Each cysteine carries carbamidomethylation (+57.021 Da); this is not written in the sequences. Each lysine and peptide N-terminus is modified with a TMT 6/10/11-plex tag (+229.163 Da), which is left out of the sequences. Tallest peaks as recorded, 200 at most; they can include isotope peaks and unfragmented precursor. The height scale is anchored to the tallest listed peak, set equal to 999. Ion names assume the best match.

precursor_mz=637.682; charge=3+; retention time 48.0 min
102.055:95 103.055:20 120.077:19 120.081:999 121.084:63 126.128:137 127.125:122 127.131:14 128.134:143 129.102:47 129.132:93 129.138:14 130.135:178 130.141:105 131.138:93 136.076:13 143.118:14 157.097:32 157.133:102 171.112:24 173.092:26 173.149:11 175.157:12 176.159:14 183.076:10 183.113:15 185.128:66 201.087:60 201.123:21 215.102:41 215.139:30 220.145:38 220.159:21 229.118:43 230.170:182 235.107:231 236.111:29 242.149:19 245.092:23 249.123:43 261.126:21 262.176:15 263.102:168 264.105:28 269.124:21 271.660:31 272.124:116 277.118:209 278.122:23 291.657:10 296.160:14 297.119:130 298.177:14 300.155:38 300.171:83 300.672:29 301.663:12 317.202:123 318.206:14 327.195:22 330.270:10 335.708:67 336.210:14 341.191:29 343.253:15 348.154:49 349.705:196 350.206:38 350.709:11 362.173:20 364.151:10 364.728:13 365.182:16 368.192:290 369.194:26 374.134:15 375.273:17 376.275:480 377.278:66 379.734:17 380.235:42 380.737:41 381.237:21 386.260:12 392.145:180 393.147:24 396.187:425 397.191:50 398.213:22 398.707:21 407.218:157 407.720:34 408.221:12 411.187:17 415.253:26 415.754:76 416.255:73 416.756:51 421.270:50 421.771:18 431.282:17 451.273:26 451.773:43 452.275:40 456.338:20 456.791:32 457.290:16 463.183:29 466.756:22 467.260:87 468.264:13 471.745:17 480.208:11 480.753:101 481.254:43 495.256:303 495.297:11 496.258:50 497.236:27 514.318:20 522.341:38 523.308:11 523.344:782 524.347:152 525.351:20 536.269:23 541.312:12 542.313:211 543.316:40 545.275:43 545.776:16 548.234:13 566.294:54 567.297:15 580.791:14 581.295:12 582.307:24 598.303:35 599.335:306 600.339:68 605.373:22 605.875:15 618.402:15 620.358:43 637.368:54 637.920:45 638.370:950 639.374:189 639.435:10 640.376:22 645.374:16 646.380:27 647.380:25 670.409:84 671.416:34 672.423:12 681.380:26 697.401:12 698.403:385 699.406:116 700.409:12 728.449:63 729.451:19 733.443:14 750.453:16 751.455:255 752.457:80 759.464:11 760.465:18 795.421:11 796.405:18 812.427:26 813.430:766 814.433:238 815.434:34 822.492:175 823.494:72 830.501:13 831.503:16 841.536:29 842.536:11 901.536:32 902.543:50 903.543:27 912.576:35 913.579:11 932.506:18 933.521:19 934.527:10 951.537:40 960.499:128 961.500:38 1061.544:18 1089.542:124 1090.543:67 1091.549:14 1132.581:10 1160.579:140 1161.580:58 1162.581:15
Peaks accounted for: 376.275 y1+, 523.344 y2+, 262.176 y2++, 751.455 y4+, 822.492 y5+, 951.537 y6+, 317.202 b1+, 542.313 b3+, 599.335 b4+, 698.403 b5+, 813.430 b6+, 960.499 b7+, 1089.542 b8+, 1160.579 b9+, 620.358 y3-H2O+, 733.443 y4-H2O+, 933.521 y6-H2O+, 582.307 b4-NH3+, 681.380 b5-NH3+, 795.421 b6-H2O+, 796.405 b6-NH3+, 386.260 a2+, 514.318 a3+, 670.409 a5+, 932.506 a7+, 1061.544 a8+, 1132.581 a9+, 129.102 int. GV-CO, 157.097 int. GV, 157.133 int. AL-CO, 173.092 int. EA-CO, 183.076 int. EA-H2O, 185.128 int. AL, 201.087 int. EA, 201.123 int. LD-CO, 215.102 int. VD, 229.118 int. LD, 235.107 int. DF-CO, 249.123 int. FE-CO, 263.102 int. DF, 272.124 int. GVD, 277.118 int. FE, 300.155 int. ALD, 348.154 int. FEA, 362.173 int. VDF, 374.134 int. DFE-H2O, 392.145 int. DFE, 463.183 int. DFEA, 497.236 int. PQGVD, 102.055 imm E, 120.081 imm F, 230.170 cleaved tag, 126.128 reporter ion, 127.125 reporter ion, 127.131 reporter ion, 128.134 reporter ion, 129.132 reporter ion, 129.138 reporter ion, 130.135 reporter ion, 130.141 reporter ion, 131.138 reporter ion, 121.084 imm F isotope, 236.111 int. DF-CO isotope, 264.105 int. DF isotope, 278.122 int. FE isotope, 318.206 b1+ isotope, 377.278 y1+ isotope, 393.147 int. DFE isotope, 524.347 y2+ isotope, 525.351 y2+ 2nd isotope, 543.316 b3+ isotope, 600.339 b4+ isotope, 671.416 a5+ isotope, 672.423 a5+ 2nd isotope, 699.406 b5+ isotope, 700.409 b5+ 2nd isotope, 752.457 y4+ isotope, 814.433 b6+ isotope, 815.434 b6+ 2nd isotope, 823.494 y5+ isotope, 934.527 y6-H2O+ isotope, 961.500 b7+ isotope, 1090.543 b8+ isotope, 1091.549 b8+ 2nd isotope, 1161.580 b9+ isotope, 1162.581 b9+ 2nd isotope
Ranking: {"SPQGVDFEALDFK": "99%"}
Chemical formula: C82[13C]8H137N17[15N]2O26; Calculated mass: 1910.0191 Da; Share of listed intensity explained: 63%; Bonds covered: 10 of 12; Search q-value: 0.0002; Protein: PTS sugar transporter subunit IIA (DQK91_20895, A0A6P1ZDZ3); Protein positions: 83-95; Protein's organism: Oceanidesulfovibrio marinus; Precursor neutral mass: 1910.024 Da; Order not shown by the fragments: P2-Q3, L10-D11

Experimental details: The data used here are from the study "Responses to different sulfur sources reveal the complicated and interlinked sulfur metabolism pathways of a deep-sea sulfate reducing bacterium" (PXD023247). Organism: Oceanidesulfovibrio marinus. Experimental condition: run type: fraction series; strain: CS1; material: cells. Enzyme: trypsin. Instrument: Q Exactive Plus; fragmentation: HCD.